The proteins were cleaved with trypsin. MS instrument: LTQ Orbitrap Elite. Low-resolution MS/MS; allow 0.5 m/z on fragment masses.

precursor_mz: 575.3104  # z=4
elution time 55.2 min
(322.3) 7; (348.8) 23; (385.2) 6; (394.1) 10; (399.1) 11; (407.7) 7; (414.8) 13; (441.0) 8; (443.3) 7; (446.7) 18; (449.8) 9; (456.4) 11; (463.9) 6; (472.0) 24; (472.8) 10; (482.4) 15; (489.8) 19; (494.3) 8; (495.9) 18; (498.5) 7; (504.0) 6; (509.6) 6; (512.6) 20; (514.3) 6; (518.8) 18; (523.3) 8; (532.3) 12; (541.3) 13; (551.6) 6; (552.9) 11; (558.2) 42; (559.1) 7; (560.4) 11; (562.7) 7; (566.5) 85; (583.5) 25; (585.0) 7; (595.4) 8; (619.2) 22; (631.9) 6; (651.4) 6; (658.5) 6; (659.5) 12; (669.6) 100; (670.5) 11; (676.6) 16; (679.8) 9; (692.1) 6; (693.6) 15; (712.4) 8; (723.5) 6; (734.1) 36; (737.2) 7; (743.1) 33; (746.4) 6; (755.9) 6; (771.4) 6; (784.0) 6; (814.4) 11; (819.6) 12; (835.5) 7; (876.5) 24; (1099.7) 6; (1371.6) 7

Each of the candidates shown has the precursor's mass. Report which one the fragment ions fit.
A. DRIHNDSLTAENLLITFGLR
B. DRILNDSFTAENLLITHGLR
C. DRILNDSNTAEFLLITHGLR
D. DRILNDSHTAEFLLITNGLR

Choice B, DRILNDSFTAENLLITHGLR. Matched b and y ions stand at 7 for A, 16 for B, 11 for C and 11 for D.

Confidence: 99%
Assignments: 482.4 is y_4+, 348.8 is y_6++, 619.2 is y_11++, 669.6 is y_12++, 446.7 is y_12+++, 743.1 is y_13++, 495.9 is y_13+++, 676.6 is y_18+++, 385.2 is b_3+, 498.5 is b_4+, 814.4 is b_7+, 631.9 is b_11++, 566.5 is y_5-NH3+, 734.1 is y_13-H2O++, 583.5 is y_5+ or y_10++